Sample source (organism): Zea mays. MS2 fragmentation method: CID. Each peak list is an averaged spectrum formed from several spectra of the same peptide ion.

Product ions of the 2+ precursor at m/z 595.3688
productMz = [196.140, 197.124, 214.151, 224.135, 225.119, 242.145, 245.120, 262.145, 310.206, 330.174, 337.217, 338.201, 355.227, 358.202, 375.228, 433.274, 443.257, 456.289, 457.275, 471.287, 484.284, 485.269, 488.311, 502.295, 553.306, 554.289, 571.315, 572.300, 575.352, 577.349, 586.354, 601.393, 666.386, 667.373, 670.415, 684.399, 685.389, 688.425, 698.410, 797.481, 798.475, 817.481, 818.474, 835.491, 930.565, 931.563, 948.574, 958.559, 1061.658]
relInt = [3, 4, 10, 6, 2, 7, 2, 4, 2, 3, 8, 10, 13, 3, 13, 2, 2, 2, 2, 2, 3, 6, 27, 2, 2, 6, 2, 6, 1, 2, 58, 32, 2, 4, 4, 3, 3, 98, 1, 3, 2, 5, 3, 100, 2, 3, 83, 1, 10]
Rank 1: QLLFSLLLSR
How sure: 99%
Modifications: none
Matched intensity: 93%
Order not shown by the fragments: S9-R10
Peak annotations:
214.15  a2+
224.14  b2-H2O+
225.12  b2-NH3+
242.15  b2+
245.12  y2-NH3+
262.15  y2+
337.22  b3-H2O+
338.20  b3-NH3+
355.23  b3+
358.20  y3-NH3+
375.23  y3+
471.29  y4-NH3+
484.28  b4-H2O+
485.27  b4-NH3+
488.31  y4+
502.30  b4+
571.32  b5-H2O+
572.30  b5-NH3+
586.35  precursor-H2O++
601.39  y5+
670.42  y6-H2O+
684.40  b6-H2O+
685.39  b6-NH3+
688.43  y6+
797.48  b7-H2O+
798.48  b7-H2O+ 13C
817.48  y7-H2O+
818.47  y7-NH3+
835.49  y7+
930.57  y8-H2O+
931.56  y8-H2O+ 13C
948.57  y8+
1061.66  y9+